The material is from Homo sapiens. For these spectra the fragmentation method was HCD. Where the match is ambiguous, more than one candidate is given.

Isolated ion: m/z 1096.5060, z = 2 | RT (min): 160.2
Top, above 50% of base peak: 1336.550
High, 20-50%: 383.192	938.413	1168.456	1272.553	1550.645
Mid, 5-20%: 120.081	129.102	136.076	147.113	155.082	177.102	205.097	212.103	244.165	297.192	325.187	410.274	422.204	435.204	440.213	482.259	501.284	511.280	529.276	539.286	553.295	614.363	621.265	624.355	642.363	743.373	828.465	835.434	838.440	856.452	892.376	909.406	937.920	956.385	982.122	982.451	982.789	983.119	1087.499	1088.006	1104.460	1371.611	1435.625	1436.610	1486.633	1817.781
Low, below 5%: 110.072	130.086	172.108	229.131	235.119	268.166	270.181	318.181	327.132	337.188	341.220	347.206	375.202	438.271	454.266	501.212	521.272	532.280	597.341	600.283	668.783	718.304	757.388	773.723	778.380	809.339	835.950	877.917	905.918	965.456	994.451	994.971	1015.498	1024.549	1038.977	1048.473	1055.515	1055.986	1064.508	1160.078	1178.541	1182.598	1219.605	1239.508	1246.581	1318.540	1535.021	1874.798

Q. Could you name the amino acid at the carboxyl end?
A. The residue is methionine (M).

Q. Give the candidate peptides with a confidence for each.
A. GFIGPGIDVPAPDM(ox)STGEREM
Probability: 0.99
Close rivals: none in contention

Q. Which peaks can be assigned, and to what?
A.
imm(F) 120.081
internal-GP 155.082
a2 177.102
b2 205.097
internal-GPG 212.103
internal-IGP 268.166
b3 318.181
internal-IGPG 325.187
a4 347.206
b4 375.202
internal-PGID 383.192
y3 435.204
internal-PGIDV 482.259
a6 501.284
b6 529.276
a7 614.363
y5 621.265
b7-H2O 624.355
b7 642.363
y12++ 668.783
y13++ 718.304
b8 757.388
y7 809.339
a9 828.465
b9-H2O 838.440
b9 856.452
y18-CH4SO++ 905.918
y17++ 909.406
y18++ 937.920
y8 956.385
y19++ 994.451
b11 1024.549
precursor-CH4SO++ 1064.508
precursor-H2O++ 1087.499
precursor-NH3++ 1088.006
y10-CH4SO 1104.460
y10 1168.456
y11 1239.508
y12-CH4SO 1272.553
y12-H2O 1318.540
y12 1336.550
y13 1435.625
y14 1550.645
y17 1817.781
y18 1874.798

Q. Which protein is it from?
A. Glutamate dehydrogenase 1, mitochondrial (GLUD1, P00367), residues 213 to 233.

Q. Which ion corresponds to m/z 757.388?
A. m/z 757.388 is assigned as b8, that is, the first 8 residues (GFIGPGID), charge 1+.